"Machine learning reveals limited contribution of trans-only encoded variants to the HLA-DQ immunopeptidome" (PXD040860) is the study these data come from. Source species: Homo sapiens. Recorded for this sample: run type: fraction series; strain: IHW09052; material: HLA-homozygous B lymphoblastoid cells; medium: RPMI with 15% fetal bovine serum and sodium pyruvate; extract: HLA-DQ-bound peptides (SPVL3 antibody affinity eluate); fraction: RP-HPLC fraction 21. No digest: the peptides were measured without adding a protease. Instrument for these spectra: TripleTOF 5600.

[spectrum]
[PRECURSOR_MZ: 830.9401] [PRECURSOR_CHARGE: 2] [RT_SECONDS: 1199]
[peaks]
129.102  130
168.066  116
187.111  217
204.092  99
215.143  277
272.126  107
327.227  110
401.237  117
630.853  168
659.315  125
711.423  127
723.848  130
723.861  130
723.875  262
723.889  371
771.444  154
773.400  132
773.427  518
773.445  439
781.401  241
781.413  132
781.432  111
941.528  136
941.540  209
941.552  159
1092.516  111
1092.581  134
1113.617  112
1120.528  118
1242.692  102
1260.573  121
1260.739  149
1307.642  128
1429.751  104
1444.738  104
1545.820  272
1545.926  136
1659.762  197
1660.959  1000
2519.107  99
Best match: DVGEYRAVTELGRPV
Certainty: very high
Precursor mass error: +4.6 ppm | Share of listed intensity explained: 38% | Protein match: HLA class II histocompatibility antigen, DR beta 3 chain (HLA-DRB3, P79483) | Protein positions: 72-86 | Precursor neutral mass: 1659.866 Da | Stretches of unproven order: Y5-R6, A7-V8, T9-E10, L11-R13, P14-V15
Interpreted peaks: 187.111: a2 | 215.143: y2 | 272.126: b3 | 630.853: y11^2+ | 723.875: b13^2+ | 723.889: y13^2+ | 771.444: y7 | 773.427: y14^2+ | 941.540: y9 | 1120.528: b10 | 1242.692: y11-H2O | 1429.751: y13-NH3 | 1545.820: y14